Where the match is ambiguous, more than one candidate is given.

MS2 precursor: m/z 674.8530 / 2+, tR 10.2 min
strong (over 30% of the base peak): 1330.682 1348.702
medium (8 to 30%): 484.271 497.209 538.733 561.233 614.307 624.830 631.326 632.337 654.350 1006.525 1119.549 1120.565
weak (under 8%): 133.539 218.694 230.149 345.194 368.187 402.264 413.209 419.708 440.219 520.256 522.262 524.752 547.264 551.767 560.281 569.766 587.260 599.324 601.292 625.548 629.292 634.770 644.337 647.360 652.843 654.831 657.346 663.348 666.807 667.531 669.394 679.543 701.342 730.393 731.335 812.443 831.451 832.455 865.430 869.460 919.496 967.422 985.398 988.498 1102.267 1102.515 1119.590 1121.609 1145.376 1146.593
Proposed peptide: TKNSSTVFTHAR
Match probability: 0.90
Also possible: nothing close
Molecular formula: C57H93N19O19 | Precursor mass error: +1.4 ppm | Matched intensity: 16% | Backbone bonds with an ion: 5 of 11 | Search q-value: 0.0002 | Source protein: Imidazolonepropionase (hutI, Q579E7) | Protein positions: 2-13 | Precursor neutral mass: 1347.691 Da
Ion assignments: y4 (484.271) | y5 (631.326) | y6 (730.393) | y7 (831.451) | y10 (1119.549) | y10(2+) (560.281) | b2 (230.149) | b8 (865.430) | y5-NH3 (614.307) | y9-NH3 (988.498) | y10-NH3 (1102.515) | y10-NH3(2+) (551.767) | b4-H2O (413.209) | b6-H2O (601.292) | b7-NH3 (701.342)

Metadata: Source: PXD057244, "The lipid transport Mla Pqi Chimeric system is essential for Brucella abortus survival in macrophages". The sample was taken from Brucella abortus. The sample: material: cell lysate; extract: Strep-tag affinity pull-down of MpcA (MagStrep XT beads). Digestion: trypsin. Run on timsTOF Pro.